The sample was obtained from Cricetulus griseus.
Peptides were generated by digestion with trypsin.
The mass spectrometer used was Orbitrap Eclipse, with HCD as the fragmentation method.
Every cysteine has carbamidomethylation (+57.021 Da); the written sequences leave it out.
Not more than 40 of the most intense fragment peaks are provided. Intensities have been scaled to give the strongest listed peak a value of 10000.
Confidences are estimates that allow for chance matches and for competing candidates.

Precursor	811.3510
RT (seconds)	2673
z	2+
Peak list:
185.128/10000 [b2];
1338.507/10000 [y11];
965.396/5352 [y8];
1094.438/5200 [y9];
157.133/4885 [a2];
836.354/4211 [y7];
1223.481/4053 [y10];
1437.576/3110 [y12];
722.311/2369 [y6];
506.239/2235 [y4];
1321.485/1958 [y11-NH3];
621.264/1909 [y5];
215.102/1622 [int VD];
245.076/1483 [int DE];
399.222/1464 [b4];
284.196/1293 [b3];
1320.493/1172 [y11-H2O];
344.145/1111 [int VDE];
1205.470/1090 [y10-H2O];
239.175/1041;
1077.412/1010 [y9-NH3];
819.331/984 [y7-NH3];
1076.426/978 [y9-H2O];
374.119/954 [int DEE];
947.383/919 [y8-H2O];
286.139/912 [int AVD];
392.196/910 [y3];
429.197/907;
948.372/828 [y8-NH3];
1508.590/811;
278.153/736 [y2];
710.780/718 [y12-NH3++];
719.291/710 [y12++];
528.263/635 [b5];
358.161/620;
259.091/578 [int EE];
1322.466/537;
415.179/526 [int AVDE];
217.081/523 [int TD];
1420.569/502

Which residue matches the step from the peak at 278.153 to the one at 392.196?
Here the gap is 114.043, a match for asparagine (N) with its residue mass of 114.043.

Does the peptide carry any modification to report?
None.

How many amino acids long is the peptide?
It has 14 residues.

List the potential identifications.
LAVDEEENTDNNMK
Reliability: 99%

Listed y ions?
y2, y3, y4, y5, y6, y7, y8, y9, y10, y11 and y12.

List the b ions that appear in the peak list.
b2, b3, b4 and b5.

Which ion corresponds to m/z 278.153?
You are looking at y2 at m/z 278.153, which corresponds to the last 2 residues (MK), charge 1+.

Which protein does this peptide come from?
Transferrin receptor protein 1 (TFRC, Q07891), residues 40 to 53 (not unique: other genes encoding it, 3).